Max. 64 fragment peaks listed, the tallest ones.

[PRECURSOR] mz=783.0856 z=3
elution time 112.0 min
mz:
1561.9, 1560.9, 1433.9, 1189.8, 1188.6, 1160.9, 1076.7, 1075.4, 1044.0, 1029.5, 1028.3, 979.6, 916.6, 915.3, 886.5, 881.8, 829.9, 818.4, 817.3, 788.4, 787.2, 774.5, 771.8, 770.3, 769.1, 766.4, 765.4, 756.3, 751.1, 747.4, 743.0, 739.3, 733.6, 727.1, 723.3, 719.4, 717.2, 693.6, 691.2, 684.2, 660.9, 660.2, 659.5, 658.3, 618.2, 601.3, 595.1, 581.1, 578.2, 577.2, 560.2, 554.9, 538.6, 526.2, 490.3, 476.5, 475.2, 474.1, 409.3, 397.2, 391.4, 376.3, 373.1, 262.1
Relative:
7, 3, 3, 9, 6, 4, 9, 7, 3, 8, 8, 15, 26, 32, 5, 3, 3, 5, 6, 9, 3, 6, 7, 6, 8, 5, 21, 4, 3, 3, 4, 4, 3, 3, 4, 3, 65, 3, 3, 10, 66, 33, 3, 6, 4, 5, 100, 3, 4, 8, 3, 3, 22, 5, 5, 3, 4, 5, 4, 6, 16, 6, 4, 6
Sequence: (+229.16)-LFPMVEEIMLQPLWESR
Est. probability: 0.90
Elemental formula: C106[13C]4H172N23[15N]O28S2; Precursor mass error: +1.3 ppm; Bond coverage: 10 of 16; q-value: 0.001; Protein's organism: Homo sapiens; Precursor neutral mass: 2346.235 Da
Fragment ions:
262.1 → y2+
373.1 → y3-H2O+
391.4 → y3+
490.3 → b2+
538.6 → b7++
560.2 → y4-NH3+
577.2 → y4+
595.1 → b8++
660.2 → b9++
717.2 → b10++
771.8 → b11-H2O++
787.2 → y6+
817.3 → b5+
915.3 → y7+
1028.3 → y8+
1075.4 → b7+
1188.6 → b8+
1560.9 → b11+

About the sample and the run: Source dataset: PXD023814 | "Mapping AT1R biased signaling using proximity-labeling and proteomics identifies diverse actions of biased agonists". The biological material was derived from Homo sapiens. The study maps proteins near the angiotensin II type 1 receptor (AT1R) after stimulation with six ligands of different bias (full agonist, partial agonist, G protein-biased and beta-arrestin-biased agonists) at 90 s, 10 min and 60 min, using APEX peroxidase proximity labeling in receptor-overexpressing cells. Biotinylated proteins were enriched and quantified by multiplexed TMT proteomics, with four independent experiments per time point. Conditions of this sample: material: cells (streptavidin-enriched proximity-labeled proteins); genotype: doxycycline-inducible AT1R-APEX overexpression; extract: biotin-streptavidin enrichment; method: TMT multiplexed labeling, Orbitrap. Proteolysis was carried out with trypsin. The technique used to fragment the peptides was CID. Fragment m/z values are accurate only to about 0.5.